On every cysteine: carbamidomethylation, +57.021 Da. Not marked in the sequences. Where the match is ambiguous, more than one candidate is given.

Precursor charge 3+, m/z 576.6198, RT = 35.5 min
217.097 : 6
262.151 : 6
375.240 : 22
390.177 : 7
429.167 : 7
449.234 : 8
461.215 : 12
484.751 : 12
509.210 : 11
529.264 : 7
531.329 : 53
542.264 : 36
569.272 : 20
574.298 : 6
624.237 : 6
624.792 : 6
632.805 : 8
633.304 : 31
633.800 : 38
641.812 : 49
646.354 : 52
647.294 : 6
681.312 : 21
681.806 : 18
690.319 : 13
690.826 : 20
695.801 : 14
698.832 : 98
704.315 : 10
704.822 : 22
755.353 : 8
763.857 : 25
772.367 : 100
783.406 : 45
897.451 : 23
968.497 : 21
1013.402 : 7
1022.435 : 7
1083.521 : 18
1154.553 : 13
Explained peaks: 262.151 (y2); 375.240 (y3); 390.177 (internal FNQ); 449.234 (y8++); 461.215 (internal FNQA); 484.751 (y9++); 531.329 (y5); 542.264 (y10++); 569.272 (y11-NH3++); 574.298 (b5); 632.805 (y12-H2O++); 633.304 (y12-NH3++); 641.812 (y12++); 646.354 (y6); 690.319 (y13-NH3++); 690.826 (y13-NH3++ isotope); 698.832 (y13++); 763.857 (y14-NH3++); 772.367 (y14++); 783.406 (y7); 897.451 (y8); 968.497 (y9); 1083.521 (y10); 1154.553 (y11)
Interpretation: AIFNQADANHDGVISR (confidence 99%)
Modified residues: none | Chemical formula: C73H114N24O25 | Monoisotopic mass: 1726.8387 Da | Error: -0.7 ppm | Bonds covered: 12 of 15 | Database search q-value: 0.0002 | Stretches of unproven order: A1-I2, G12-V13, S15-R16

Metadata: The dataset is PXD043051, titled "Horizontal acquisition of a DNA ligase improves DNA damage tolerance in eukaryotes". The analysed material came from Adineta vaga. Conditions of this sample: material: whole animal soluble protein extract. The protease used was trypsin. The mass spectrometer was timsTOF Pro.